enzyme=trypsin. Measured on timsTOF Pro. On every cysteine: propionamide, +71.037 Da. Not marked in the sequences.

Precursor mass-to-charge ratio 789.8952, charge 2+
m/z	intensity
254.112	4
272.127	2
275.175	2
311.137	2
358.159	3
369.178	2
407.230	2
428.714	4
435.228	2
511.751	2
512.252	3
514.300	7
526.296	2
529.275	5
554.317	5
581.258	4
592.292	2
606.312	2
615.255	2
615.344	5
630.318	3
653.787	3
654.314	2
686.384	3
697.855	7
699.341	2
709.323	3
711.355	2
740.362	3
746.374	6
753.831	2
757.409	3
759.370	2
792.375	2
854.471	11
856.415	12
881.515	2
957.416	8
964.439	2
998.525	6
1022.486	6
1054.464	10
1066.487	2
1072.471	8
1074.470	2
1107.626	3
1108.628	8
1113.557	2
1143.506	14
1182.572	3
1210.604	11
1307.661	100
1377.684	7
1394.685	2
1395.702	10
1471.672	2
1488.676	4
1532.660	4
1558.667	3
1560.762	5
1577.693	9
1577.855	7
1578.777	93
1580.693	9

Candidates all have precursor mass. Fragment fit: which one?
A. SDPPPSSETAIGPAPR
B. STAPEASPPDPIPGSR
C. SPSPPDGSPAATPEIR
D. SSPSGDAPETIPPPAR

C - SPSPPDGSPAATPEIR. b and y ions matched to peaks: 3 for A, 1 for B, 16 for C and 3 for D.

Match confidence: 99%
Fragment annotation:
b3-18: 254.112
b3: 272.127
b4: 369.178
y4: 514.300
b6: 581.258
y5: 615.344
y6: 686.384
y14^2+: 697.855
y15^2+: 746.374
y7: 757.409
y8: 854.471
b11: 964.439
y10: 998.525
y11: 1113.557
y12: 1210.604
y13: 1307.661
y14-17: 1377.684
y14: 1394.685
precursor: 1578.777